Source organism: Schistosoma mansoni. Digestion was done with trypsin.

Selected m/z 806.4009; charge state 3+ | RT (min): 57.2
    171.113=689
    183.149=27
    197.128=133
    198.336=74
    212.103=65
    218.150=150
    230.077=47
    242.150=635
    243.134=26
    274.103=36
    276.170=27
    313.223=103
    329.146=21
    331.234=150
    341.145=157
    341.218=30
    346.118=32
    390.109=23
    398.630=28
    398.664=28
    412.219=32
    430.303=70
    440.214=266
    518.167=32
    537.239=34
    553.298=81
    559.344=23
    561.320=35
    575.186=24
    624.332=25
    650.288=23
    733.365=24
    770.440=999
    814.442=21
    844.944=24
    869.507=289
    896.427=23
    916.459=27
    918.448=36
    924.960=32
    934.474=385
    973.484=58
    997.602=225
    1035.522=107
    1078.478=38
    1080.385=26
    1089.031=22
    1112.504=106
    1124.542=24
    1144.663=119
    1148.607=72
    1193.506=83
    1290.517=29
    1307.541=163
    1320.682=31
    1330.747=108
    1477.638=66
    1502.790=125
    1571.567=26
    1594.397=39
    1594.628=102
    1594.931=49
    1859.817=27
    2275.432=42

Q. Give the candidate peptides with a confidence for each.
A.
1. VAAVNDC(cam)GQGDWFKVPNEVIAK, probability 0.99

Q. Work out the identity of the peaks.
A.
218.150: y2+
331.234: y3+
430.303: y4+
559.344: y5+
770.440: y7+
869.507: y8+
997.602: y9+
1144.663: y10+
1330.747: y11+
1502.790: y13+
171.113: b2+
242.150: b3+
341.218: b4+
313.223: y3-H2O+
197.128: int(VP)
212.103: int(PN)
230.077: int(ND)
276.170: int(FK)
329.146: int(VND)
341.145: int(PNE)
346.118: int(C(cam)GQ)
390.109: int(NDC(cam))
440.214: int(VPNE)
553.298: int(PNEVI)
561.320: int(WFKV)
624.332: int(PNEVIA)